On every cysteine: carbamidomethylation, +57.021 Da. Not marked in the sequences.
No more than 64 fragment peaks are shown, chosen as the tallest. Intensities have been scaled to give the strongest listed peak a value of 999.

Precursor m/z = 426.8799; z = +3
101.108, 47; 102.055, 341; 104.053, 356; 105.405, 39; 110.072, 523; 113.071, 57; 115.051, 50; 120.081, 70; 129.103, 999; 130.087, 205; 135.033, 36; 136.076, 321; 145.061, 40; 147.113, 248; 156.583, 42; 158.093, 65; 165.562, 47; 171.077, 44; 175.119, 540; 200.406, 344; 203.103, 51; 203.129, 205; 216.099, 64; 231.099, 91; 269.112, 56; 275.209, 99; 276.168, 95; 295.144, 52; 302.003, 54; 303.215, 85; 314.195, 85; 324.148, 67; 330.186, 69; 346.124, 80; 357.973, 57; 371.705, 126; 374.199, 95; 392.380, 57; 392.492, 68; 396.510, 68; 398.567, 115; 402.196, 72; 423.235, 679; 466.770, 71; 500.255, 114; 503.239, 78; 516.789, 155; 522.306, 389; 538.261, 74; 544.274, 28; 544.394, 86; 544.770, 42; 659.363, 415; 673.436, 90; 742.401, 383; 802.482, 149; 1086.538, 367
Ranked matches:
1. KSGAEM[Oxidation]HVFTR [99%]
Mods: oxidation on M6
Precursor error: -0.6 ppm
Explained intensity: 47%
Peak labels:
mz,ion
175.119,y1
276.168,y2
423.235,y3
522.306,y4
659.363,y5
330.186,y5++
158.093,y1-NH3
742.401,y6-CH4SO
1086.538,y10-CH4SO
101.108,a1
216.099,internal SGA
102.055,imm E
104.053,imm M
110.072,imm H
120.081,imm F

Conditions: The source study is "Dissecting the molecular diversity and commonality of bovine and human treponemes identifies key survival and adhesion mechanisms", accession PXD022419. Experimental condition: organism: Treponema phagedenis; material: cell pellet. Digested with trypsin. MS/MS acquired on Q Exactive.